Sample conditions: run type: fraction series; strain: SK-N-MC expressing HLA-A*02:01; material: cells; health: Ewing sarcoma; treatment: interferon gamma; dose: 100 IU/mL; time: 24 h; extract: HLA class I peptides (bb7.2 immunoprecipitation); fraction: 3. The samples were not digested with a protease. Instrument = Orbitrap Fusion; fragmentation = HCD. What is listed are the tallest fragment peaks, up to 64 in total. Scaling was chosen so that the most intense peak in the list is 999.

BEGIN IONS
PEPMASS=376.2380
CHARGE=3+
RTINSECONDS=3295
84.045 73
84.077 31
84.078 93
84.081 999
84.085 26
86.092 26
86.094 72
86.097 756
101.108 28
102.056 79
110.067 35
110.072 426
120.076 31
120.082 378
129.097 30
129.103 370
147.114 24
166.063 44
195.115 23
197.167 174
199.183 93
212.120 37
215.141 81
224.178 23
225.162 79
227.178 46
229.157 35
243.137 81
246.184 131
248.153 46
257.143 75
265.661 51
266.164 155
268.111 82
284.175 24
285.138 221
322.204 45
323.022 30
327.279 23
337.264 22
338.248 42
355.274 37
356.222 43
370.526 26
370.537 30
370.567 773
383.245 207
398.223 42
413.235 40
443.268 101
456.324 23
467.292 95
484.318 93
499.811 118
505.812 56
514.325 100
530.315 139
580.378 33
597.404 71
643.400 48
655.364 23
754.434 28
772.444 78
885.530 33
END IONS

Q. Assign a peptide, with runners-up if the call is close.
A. KILEIFHKV
Confidence: secure, 99%

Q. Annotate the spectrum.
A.
246.184	y2
383.245	y3
530.315	y4
265.661	y4 2+
643.400	y5
322.204	y5 2+
772.444	y6
885.530	y7
443.268	y7 2+
499.811	y8 2+
355.274	b3
484.318	b4
597.404	b5
229.157	y2-NH3
754.434	y6-H2O
224.178	b2-H2O
225.162	b2-NH3
337.264	b3-H2O
338.248	b3-NH3
467.292	b4-NH3
580.378	b5-NH3
101.108	a1
327.279	a3
456.324	a4
370.567	precursor-NH3 3+
199.183	int(IL-CO)
215.141	int(LE-CO)
227.178	int(IL)
243.137	int(LE)
257.143	int(FH-CO)
266.164	int(HK)
285.138	int(FH)
356.222	int(ILE)
398.223	int(IFH)
413.235	int(FHK)
84.045	E-H2O immonium
84.081	K-NH3 immonium
86.097	L/I immonium
102.056	E immonium
110.072	H immonium
120.082	F immonium